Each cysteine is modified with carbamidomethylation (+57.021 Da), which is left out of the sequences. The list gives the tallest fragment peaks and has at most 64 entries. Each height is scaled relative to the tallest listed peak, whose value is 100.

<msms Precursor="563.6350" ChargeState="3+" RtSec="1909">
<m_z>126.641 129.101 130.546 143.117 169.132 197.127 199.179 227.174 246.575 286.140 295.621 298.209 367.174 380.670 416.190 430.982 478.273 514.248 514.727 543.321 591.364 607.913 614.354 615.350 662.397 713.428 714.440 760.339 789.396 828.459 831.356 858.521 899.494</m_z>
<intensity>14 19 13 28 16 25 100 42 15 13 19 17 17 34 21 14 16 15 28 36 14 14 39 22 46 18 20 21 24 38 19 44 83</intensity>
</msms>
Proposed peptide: AVHEGEHAPVALVFGR [90%]
Modifications: none | Theoretical neutral mass: 1687.8794 Da | Share of listed intensity explained: 27% | Cleavages seen: 5 of 15 | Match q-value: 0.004
Identified fragments: 478.273 (y4) | 591.364 (y5) | 662.397 (y6) | 858.521 (y8) | 760.339 (b7) | 380.670 (b7^2) | 416.190 (b8^2) | 514.248 (b10^2) | 143.117 (a2)
Probable co-eluting peptide: LIADVAPSAIR (2+, m/z 563.34): 227.174 (b2) | 298.209 (b3) | 543.321 (y5) | 713.428 (y7) | 828.459 (y8) | 899.494 (y9)

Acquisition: Protease: trypsin. Spectra were recorded on Orbitrap Exploris 480 using HCD fragmentation.